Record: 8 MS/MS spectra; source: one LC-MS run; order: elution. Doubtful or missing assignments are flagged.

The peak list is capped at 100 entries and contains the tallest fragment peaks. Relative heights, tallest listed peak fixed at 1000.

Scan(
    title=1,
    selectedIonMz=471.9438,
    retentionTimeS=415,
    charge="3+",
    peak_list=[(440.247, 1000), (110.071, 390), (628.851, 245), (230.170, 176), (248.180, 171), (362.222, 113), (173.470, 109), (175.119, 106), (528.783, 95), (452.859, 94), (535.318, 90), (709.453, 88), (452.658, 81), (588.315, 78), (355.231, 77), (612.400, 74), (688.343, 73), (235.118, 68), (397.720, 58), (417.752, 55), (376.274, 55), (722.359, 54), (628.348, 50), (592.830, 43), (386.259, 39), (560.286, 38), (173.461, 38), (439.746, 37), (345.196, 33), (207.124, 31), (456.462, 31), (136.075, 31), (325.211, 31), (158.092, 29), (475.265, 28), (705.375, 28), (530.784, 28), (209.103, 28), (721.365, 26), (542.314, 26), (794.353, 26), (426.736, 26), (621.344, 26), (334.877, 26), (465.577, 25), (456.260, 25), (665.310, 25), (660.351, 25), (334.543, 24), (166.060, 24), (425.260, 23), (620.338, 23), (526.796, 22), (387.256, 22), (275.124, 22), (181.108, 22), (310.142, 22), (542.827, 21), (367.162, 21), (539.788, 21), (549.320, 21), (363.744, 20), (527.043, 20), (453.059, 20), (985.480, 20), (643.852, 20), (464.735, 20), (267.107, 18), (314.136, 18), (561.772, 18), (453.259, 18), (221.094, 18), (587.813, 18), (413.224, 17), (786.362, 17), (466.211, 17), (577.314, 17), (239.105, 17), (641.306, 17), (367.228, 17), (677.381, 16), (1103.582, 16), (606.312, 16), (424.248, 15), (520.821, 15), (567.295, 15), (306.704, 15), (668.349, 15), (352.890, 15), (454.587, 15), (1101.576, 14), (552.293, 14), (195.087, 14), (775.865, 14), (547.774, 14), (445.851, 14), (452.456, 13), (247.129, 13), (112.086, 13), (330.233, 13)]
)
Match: (tmt)-DQSQPPRK(tmt)
Conf.: outside chance, 30%
Alternative assignments: -
Ion assignments: intact tag 230.170 | y7^2+ 535.318 | y4-NH3 709.453 | y4-NH3^2+ 355.231 | y3-NH3 612.400 | b4 688.343 | y1 376.274 | b3 560.286 | b1 345.196 | a4 660.351 | y4^2+ 363.744 | y3-NH3^2+ 306.704 | immonium R-NH3 112.086

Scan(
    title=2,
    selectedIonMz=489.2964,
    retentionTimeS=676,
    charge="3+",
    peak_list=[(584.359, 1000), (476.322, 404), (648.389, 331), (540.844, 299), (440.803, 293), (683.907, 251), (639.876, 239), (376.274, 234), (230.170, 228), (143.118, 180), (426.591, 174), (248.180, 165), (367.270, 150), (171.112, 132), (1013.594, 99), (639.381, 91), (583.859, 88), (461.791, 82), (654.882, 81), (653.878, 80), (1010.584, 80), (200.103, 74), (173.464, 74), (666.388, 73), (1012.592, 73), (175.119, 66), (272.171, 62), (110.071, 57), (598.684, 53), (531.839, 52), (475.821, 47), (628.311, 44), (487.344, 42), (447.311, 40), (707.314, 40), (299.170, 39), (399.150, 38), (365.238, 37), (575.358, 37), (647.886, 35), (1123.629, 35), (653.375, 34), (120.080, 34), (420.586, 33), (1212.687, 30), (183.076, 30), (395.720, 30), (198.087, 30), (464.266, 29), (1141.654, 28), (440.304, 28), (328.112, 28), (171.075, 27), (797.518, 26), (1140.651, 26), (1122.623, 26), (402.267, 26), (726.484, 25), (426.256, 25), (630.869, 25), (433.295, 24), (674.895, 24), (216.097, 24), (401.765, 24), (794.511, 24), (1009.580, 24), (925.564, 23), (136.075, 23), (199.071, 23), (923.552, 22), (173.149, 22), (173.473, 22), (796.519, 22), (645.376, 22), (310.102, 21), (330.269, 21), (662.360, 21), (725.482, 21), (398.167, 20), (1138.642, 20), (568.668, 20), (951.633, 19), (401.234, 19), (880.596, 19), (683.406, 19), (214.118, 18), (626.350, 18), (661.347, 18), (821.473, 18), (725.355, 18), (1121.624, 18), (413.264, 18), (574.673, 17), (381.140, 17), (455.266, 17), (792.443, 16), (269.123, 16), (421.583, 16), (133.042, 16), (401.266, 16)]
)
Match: no peptide assigned

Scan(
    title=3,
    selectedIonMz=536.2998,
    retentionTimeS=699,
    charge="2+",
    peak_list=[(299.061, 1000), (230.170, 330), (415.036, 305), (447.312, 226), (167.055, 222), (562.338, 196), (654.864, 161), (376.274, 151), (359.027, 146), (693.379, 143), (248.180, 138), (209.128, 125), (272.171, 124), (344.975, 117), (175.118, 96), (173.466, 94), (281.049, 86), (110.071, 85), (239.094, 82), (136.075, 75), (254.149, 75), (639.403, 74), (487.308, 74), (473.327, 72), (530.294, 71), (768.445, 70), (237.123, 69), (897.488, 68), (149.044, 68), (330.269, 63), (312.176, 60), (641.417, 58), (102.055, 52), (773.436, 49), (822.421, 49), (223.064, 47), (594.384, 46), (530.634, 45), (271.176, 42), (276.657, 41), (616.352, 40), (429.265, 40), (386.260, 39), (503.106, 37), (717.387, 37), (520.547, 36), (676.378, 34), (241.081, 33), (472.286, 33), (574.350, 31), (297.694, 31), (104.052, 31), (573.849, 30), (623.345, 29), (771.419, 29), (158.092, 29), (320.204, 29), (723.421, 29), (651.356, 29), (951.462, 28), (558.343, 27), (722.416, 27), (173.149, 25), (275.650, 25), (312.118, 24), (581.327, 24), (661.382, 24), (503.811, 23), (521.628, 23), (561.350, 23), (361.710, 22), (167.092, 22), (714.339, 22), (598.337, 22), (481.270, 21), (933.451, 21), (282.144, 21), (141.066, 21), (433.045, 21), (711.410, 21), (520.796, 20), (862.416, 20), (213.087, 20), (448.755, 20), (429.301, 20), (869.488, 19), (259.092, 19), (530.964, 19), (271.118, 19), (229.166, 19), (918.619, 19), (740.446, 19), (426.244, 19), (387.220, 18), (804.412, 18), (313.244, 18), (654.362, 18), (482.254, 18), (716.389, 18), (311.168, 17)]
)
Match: not identified

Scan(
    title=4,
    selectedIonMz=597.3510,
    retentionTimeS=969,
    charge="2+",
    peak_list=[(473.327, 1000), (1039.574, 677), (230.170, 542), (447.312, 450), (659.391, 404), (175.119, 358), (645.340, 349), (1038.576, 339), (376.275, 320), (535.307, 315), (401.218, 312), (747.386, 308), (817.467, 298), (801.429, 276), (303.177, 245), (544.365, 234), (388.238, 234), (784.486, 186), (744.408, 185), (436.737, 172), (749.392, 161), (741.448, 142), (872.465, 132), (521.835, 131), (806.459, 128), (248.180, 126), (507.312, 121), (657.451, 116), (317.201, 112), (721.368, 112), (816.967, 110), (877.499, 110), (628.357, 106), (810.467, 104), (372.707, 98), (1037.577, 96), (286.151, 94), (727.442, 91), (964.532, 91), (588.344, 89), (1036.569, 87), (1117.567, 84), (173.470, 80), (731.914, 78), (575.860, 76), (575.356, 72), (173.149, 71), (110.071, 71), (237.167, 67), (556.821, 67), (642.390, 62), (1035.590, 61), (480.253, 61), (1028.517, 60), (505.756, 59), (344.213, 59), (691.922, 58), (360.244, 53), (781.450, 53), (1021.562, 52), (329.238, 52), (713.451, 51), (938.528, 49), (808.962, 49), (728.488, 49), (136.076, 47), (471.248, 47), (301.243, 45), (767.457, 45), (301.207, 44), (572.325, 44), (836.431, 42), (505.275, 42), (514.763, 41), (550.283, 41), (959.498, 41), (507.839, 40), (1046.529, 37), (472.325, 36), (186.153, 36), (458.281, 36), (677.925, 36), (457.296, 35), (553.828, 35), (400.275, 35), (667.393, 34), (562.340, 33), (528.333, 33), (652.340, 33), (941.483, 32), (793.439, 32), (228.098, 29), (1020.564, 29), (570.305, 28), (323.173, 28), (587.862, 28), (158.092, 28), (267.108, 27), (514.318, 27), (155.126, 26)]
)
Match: (tmt)-SAFPDAK(tmt)
Conf.: probable, 90%
Alternative assignments: -
Modified residues: a TMT 6/10/11-plex tag on the N-terminus and a TMT 6/10/11-plex tag on K7 | Calculated monoisotopic mass: 1192.6858 Da | Share of listed intensity explained: 26%
Ion assignments: intact tag 230.170 | y2 447.312 | y4 659.391 | y1 376.275 | b3 535.307 | b5 747.386 | b2 388.238 | y5 806.459 | a3 507.312 | b1 317.201 | y6 877.499 | prec-H2O^2+ 588.344 | a2 360.244 | y3 562.340

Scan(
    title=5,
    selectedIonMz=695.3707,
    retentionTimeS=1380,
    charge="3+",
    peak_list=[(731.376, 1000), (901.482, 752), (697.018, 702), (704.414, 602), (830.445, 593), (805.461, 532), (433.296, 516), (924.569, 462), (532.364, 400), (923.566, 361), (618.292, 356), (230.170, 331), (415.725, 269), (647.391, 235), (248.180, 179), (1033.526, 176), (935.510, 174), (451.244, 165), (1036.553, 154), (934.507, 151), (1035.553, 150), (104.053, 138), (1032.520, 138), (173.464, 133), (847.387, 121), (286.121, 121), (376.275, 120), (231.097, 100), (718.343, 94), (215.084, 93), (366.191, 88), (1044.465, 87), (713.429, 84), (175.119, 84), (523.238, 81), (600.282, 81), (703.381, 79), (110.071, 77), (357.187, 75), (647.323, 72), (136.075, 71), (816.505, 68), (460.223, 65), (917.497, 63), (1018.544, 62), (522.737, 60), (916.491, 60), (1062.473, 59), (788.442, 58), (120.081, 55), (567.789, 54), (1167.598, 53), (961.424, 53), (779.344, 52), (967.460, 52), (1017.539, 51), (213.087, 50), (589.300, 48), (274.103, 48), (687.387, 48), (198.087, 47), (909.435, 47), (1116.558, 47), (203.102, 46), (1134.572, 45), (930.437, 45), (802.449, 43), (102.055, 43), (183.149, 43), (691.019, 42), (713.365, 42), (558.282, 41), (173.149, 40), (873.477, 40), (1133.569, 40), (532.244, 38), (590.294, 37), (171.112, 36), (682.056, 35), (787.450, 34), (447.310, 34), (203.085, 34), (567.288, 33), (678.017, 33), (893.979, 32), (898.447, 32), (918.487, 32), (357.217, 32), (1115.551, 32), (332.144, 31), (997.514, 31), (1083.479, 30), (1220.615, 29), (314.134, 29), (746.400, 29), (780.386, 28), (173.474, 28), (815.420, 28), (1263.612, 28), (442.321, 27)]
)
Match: (tmt)-EETEENTVPLPQTLVR
Conf.: uncertain, 45%
Alternative assignments: -
Ion assignments: y8 923.566 | intact tag 230.170 | b5 847.387 | b4 718.343 | b7-H2O 1044.465 | y6 713.429 | y1 175.119 | b7 1062.473 | b6 961.424 | b3 589.300 | immonium E 102.055 | y6^2+ 357.217

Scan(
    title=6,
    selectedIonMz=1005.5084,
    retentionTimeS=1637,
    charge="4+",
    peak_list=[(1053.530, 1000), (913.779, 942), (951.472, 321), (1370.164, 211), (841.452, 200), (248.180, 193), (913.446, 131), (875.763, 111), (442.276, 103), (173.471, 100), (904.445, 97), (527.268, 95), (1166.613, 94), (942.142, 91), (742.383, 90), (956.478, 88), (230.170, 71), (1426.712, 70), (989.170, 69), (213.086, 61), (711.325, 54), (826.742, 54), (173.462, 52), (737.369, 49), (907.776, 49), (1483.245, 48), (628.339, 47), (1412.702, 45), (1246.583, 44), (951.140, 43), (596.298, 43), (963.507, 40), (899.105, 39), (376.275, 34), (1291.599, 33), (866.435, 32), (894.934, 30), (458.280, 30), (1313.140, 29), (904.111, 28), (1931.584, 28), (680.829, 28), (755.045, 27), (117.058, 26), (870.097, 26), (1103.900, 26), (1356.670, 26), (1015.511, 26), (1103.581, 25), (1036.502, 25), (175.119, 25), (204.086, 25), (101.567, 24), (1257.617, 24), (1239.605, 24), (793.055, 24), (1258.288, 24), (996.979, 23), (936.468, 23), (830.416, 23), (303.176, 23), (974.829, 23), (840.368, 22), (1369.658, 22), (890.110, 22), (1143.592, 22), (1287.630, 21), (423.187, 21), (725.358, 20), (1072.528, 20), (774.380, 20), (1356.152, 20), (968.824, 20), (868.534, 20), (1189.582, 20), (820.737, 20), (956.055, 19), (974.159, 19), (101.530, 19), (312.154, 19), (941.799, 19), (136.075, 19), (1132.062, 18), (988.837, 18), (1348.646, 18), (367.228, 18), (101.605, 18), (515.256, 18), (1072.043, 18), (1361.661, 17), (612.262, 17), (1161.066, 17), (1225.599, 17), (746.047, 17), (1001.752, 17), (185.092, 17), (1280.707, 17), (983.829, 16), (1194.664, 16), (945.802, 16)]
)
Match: unknown

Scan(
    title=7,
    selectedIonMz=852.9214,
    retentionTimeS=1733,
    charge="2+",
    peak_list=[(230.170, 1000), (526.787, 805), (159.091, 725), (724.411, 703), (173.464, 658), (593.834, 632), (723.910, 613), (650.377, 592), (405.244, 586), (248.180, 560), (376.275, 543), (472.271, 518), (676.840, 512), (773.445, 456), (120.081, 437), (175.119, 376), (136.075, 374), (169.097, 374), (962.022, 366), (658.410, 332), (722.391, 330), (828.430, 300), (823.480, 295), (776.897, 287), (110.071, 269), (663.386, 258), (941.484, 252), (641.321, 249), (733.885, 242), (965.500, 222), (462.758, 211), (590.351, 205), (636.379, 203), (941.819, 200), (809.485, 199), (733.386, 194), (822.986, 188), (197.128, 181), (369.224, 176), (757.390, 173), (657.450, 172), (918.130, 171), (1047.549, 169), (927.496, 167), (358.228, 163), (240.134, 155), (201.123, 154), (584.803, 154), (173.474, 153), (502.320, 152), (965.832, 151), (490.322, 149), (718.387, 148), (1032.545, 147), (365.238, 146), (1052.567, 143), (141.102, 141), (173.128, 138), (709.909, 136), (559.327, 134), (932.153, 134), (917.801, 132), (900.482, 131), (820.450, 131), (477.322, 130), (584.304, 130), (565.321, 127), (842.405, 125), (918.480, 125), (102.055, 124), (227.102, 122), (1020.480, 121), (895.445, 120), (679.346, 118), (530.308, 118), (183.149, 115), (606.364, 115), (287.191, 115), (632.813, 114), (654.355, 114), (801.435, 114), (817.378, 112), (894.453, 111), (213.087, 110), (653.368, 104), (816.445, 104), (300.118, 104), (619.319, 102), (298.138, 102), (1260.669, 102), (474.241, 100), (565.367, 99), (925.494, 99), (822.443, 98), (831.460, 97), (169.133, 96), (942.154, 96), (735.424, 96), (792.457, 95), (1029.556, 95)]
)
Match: no confident match

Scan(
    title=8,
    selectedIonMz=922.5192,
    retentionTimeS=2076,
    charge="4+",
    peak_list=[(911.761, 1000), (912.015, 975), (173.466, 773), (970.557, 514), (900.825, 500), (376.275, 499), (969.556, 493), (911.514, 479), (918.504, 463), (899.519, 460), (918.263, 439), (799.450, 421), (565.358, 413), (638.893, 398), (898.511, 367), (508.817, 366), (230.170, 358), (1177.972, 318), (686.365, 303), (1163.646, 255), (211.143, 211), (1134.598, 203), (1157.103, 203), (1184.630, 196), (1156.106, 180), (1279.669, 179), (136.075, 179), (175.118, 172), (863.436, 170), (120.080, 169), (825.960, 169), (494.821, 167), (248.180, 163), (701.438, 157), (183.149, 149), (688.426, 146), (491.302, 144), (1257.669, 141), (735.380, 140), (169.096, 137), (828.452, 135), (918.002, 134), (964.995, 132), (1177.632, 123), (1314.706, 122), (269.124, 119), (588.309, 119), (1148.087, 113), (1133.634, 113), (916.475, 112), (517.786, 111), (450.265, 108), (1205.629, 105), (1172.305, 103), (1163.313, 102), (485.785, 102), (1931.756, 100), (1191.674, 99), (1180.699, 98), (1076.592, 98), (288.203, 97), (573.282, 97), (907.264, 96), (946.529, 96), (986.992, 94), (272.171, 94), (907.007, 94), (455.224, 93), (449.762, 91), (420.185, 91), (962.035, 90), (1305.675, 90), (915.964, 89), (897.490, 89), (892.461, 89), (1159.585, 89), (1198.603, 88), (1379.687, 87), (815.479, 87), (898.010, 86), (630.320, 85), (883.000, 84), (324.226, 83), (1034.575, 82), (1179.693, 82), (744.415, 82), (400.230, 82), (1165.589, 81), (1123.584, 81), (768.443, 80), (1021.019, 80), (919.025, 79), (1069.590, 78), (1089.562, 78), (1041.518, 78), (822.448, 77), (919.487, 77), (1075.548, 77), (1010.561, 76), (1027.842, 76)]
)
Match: no confident match

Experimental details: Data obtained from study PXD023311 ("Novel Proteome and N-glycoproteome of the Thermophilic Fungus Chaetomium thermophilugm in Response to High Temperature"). This sample is of Thermochaetoides thermophila origin. The sample: strain: CGMCC 3.17990; material: mycelium; medium: CCM medium; time: 3 days growth; temperature: 30, 50 and 55 °C mixed in one TMT set; fraction: 3. The protease used was trypsin. Which instrument and fragmentation? Q Exactive Plus and HCD.